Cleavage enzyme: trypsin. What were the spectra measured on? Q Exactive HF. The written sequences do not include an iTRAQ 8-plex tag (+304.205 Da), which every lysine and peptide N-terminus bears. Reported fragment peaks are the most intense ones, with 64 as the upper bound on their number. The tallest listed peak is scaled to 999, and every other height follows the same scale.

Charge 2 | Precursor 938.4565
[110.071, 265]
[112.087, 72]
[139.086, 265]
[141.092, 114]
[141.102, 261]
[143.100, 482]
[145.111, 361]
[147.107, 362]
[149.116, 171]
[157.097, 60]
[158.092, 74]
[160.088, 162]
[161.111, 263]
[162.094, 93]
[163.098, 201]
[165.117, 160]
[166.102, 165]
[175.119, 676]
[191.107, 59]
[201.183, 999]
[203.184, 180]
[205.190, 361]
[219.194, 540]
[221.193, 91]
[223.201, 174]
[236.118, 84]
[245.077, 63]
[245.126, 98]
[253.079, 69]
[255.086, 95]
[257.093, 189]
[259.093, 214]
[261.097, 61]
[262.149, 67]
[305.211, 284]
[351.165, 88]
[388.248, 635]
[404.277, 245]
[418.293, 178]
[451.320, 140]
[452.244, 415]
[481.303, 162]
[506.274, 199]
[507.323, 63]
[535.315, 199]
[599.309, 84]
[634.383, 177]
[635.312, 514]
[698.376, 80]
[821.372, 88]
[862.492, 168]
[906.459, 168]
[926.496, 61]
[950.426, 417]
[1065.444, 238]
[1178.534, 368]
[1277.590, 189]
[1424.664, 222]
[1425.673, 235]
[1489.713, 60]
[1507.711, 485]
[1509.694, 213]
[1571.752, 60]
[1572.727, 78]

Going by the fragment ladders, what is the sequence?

The precursor has m/z 938.4565 and charge 2+, which gives a neutral mass of 1874.898 Da.

y series (read from the C-terminus; start 19.018, water plus a proton):
y1 175.119: +156.101 = R
y2 262.149: +87.030 = S
y4 506.274: +244.125 = perhaps F + P, or L/I + M (order unknown)
y5 635.312: +129.038 = E
y(n) 821.372: +186.060 = perhaps W, or A + D, or E + G (order unknown)
y(n) 950.426: +129.054 = E
y(n) 1065.444: +115.018 = D
y(n) 1178.534: +113.090 = L/I
y(n) 1277.590: +99.056 = V
y(n) 1424.664: +147.074 = F
From the end of the y ladder to the whole peptide (MH+): 451.24 = M(+15.99) with the terminal +304.21

b fragments, read from the N-terminus, starting with one proton (1.007):
b1 452.244: +451.237 = M(+15.99) with the terminal +304.21
b2 599.309: +147.065 = F
b3 698.376: +99.067 = V
b5 926.496: +228.120 = perhaps D + L/I, or E + V (order unknown)

These steps get as far as M[Oxidation]FVLDE[186.060]E[244.125]SR, leaving the gaps open. L stands for leucine or isoleucine, which have the same mass.

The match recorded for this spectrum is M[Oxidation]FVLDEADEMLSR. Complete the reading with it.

- AD: calculated 186.064, observed 186.060
- ML: calculated 244.125, observed 244.125
Whole peptide: calculated 1874.906 Da, measured 1874.898.

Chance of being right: 99%
Assigned peaks:
imm R-NH3 112.087
y1-NH3 158.092
y1 175.119
y2-NH3 245.126
y2 262.149
cleaved tag 305.211
b1 452.244
y4 506.274
b2-CH4SO 535.315
b2 599.309
b3-CH4SO 634.383
y5 635.312
b3 698.376
y7 821.372
b5-CH4SO 862.492
precursor-CH4SO(2+) 906.459
b5 926.496
y8 950.426
y9 1065.444
y10 1178.534
y11 1277.590
y12 1424.664
y12 13C 1425.673